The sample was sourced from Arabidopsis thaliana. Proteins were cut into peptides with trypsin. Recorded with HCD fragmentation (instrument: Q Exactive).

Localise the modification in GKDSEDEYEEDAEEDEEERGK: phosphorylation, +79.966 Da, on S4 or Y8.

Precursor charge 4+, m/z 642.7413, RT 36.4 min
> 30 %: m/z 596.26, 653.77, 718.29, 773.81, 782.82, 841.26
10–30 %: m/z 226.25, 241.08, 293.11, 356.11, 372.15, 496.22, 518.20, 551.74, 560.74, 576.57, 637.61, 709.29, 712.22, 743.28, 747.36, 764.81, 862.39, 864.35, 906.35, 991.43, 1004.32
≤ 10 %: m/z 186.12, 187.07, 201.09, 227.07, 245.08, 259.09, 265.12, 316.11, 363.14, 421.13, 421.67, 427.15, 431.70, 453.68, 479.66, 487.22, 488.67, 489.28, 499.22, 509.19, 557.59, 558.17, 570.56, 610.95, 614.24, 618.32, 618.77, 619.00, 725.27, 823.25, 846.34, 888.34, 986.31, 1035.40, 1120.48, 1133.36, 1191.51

S4 is the site: GKDS(ph)EDEYEEDAEEDEEERGK. Evidence: b6 at 712.22, b7 at 841.26 and y14^2+ at 864.35. Fits S4. Does not fit Y8.

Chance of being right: 99%
Explained peaks: 186.12 -> b2 | 187.07 -> internal DA | 201.09 -> internal AE | 227.07 -> internal ED-18 | 241.08 -> internal EE-18 | 245.08 -> internal ED | 259.09 -> internal EE | 265.12 -> internal EY-28 | 293.11 -> internal EY | 316.11 -> internal EDA | 372.15 -> b7-98^2+ | 421.13 -> b7^2+ | 431.70 -> y7^2+ | 453.68 -> b8-98^2+ | 487.22 -> y8-18^2+ | 489.28 -> y4 | 496.22 -> y8^2+ | 499.22 -> b5-98 | 518.20 -> b9-98^2+ | 551.74 -> y9-18^2+ | 560.74 -> y9^2+ | 576.57 -> y14^3+ | 596.26 -> y10^2+ | 614.24 -> b6-98 | 618.32 -> y5 | 653.77 -> y11^2+ | 709.29 -> y12-18^2+ | 712.22 -> b6 | 718.29 -> y12^2+ | 743.28 -> b7-98 | 747.36 -> y6 | 773.81 -> y13-18^2+ | 782.82 -> y13^2+ | 823.25 -> b7-18 | 841.26 -> b7 | 862.39 -> y7 | 864.35 -> y14^2+ | 906.35 -> b8-98 | 986.31 -> b8-18 | 991.43 -> y8 | 1004.32 -> b8 | 1035.40 -> b9-98 | 1120.48 -> y9 | 1133.36 -> b9 | 1191.51 -> y10